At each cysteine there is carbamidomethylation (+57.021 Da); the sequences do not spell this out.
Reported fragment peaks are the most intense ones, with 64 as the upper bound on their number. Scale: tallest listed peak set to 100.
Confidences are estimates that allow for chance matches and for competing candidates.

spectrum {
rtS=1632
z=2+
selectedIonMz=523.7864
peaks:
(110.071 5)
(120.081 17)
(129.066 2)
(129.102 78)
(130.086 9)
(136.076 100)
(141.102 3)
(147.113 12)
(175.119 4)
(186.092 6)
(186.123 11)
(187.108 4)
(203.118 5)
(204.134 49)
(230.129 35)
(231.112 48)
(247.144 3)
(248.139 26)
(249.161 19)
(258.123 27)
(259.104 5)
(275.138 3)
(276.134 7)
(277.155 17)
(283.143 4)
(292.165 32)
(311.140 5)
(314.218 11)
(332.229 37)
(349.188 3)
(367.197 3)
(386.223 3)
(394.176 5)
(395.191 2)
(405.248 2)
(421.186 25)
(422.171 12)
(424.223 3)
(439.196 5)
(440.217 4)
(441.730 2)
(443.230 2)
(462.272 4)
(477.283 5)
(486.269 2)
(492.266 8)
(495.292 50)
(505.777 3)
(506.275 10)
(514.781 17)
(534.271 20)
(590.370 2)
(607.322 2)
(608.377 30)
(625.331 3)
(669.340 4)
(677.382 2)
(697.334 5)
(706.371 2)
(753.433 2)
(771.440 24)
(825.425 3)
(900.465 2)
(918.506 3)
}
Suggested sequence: QFYLYKGK (99%)
PTMs: none | Chemical formula: C52H75N11O12 | Calculated monoisotopic mass: 1045.5597 Da | Error: -1.4 ppm | Backbone bonds with an ion: 7 of 7 | Order not fixed by the main ion series: none
Peak identities:
147.113 y1
204.134 y2
332.229 y3
495.292 y4
608.377 y5
771.440 y6
386.223 y6++
918.506 y7
276.134 b2
439.196 b3
900.465 b7
129.102 y1-H2O
130.086 y1-NH3
186.123 y2-H2O
187.108 y2-NH3
314.218 y3-H2O
477.283 y4-H2O
258.123 b2-H2O
259.104 b2-NH3
421.186 b3-H2O
422.171 b3-NH3
534.271 b4-H2O
697.334 b5-H2O
825.425 b6-H2O
441.730 b7-H2O++
248.139 a2
514.781 precursor-H2O++
249.161 int YL-CO
277.155 int YL
283.143 int FY-CO
292.165 int YK
311.140 int FY
349.188 int YKG
405.248 int LYK
424.223 int FYL
440.217 int YLY
462.272 int LYKG
120.081 imm F
136.076 imm Y

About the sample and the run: The sample: run type: standard. Ion dissociation was performed by HCD. No biological sample was used; the peptides were synthesised.